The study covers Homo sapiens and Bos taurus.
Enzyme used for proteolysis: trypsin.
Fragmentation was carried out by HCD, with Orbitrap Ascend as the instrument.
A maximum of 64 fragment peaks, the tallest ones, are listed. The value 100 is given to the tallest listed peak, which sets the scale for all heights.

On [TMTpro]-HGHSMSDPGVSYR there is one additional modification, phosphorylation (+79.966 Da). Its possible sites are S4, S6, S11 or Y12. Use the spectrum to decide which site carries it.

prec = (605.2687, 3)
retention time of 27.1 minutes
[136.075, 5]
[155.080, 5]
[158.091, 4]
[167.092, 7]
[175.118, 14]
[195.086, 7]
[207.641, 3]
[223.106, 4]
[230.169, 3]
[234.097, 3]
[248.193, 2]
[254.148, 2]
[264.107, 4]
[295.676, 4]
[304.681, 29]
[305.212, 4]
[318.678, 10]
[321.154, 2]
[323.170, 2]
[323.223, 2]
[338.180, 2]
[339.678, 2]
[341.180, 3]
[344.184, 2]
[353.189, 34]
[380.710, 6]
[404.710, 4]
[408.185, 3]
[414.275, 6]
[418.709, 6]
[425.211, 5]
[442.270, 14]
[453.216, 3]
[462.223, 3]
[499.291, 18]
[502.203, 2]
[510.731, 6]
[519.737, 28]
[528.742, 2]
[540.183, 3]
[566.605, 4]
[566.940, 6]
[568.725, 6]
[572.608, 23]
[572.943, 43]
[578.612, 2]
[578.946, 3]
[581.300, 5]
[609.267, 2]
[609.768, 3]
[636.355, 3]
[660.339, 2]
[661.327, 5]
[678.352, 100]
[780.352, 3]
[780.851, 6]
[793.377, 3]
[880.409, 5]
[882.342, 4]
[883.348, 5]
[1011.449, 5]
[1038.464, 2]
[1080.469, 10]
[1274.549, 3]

The location is S4: [TMTpro]-HGHS[Phospho]MSDPGVSYR. ion(s): y8 at 880.409 and y9 at 1011.449 | fits: S4 | does not fit: S6. Modification at S4 explains b7++ at 568.725, y6 at 678.352 and y9 at 1011.449; modification at S11 does not. Take b7++ at 568.725, y6 at 678.352 and y9 at 1011.449: this evidence fits S4 and not Y12.

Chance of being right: 0.99
Labelled peaks: 136.075 Imm-Y | 155.080 internal PG | 158.091 y1-NH3 | 167.092 internal GH-CO | 175.118 y1 | 195.086 internal GH | 254.148 internal PGV | 305.212 cleaved tag | 318.678 b3++ | 321.154 y2-NH3 | 338.180 y2 | 339.678 y6++ | 341.180 internal PGVS | 353.189 b4-H3PO4++ | 408.185 y3-NH3 | 414.275 a1 | 418.709 b5-H3PO4++ | 425.211 y3 | 442.270 b1 | 462.223 b6-H3PO4++ | 499.291 b2 | 502.203 b6-H2O++ | 519.737 b7-H3PO4++ | 568.725 b7++ | 572.608 precursor-H3PO4+++ | 572.943 precursor-H3PO4+++ isotope | 581.300 y5 | 609.267 y11-H3PO4++ | 636.355 b3 | 660.339 y6-H2O | 661.327 y6-NH3 | 678.352 y6 | 793.377 y7 | 880.409 y8 | 1011.449 y9 | 1038.464 b7-H3PO4 | 1080.469 y10-H3PO4 | 1274.549 y12-H3PO4